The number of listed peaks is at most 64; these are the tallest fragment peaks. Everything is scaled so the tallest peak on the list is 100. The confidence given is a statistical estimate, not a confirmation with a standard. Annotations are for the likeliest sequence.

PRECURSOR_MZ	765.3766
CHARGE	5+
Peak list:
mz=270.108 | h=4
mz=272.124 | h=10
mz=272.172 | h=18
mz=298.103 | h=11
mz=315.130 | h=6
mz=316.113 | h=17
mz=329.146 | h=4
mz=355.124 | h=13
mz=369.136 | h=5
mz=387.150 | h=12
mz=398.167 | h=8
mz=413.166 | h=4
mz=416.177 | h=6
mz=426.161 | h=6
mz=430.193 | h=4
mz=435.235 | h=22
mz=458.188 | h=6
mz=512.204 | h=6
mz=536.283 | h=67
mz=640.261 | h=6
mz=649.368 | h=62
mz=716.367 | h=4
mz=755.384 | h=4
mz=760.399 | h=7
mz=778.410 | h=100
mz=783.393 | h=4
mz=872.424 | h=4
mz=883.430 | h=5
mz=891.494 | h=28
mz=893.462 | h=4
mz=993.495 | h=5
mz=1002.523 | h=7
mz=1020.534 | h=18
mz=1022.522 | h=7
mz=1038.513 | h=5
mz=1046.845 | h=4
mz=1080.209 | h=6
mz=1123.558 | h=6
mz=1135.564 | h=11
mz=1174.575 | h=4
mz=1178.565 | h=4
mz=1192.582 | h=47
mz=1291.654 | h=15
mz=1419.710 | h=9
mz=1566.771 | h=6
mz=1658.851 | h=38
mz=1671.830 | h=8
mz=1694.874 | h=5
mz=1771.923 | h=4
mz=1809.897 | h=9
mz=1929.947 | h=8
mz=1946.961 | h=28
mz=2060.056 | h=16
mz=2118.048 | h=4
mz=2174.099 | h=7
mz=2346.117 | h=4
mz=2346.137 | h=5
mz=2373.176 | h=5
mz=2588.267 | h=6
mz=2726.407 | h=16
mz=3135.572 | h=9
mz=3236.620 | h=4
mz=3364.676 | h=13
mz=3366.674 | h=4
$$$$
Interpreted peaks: y2 +PR = 272.172 | y3 +Y = 435.235 | y4 +T = 536.283 | y5 +I = 649.368 | y6 +E = 778.410 | y7 +I = 891.494 | y8 +E = 1020.534 | y9 +D = 1135.564 | y10 +G = 1192.582 | y11 +V = 1291.654 | y12 +Q = 1419.710 | y13 +F = 1566.771 | y14 +K = 1694.874 | y15 +D = 1809.897 | y16 +H = 1946.961 | y17 +L = 2060.056 | y24 = 2726.407 | b3 +AAE = 272.124 | b4 +D = 387.150 | b5 +A = 458.188 | y6-H2O = 760.399 | y8-H2O = 1002.523 | y10-H2O = 1174.575 | y16-NH3 = 1929.947 | b4-H2O = 369.136 | a5 = 430.193 | internal AED-H2O = 298.103 | internal DAGA = 315.130 | internal AED = 316.113
Putative peptide: AAEDAGATSADHPGVVSNILHDKFQVGDEIEITYPR
Estimated probability: 0.99
Modifications: none
Chemical formula: C166H256N46O58
Calculated mass: 3821.8497 Da
Mass error: -0.8 ppm
Explained intensity: 71%
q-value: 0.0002
Protein match: nitric oxide dioxygenase (BJF96_g9975, A0A2J8EPV9)
Protein positions: 263-298
Precursor neutral mass: 3821.847 Da

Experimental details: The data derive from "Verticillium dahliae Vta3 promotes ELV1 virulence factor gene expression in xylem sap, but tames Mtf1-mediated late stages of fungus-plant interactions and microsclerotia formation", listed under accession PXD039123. Source species: Verticillium dahliae JR2. Recorded for this sample: strain: JR2; material: mycelium; medium: potato dextrose medium; time: 5 days growth; extract: GFP-Trap pull-down eluate. Digested with trypsin. The mass spectrometer used for acquisition was Q Exactive HF. Processing: isotope clusters collapsed and converted to charge 1; other peaks left as measured.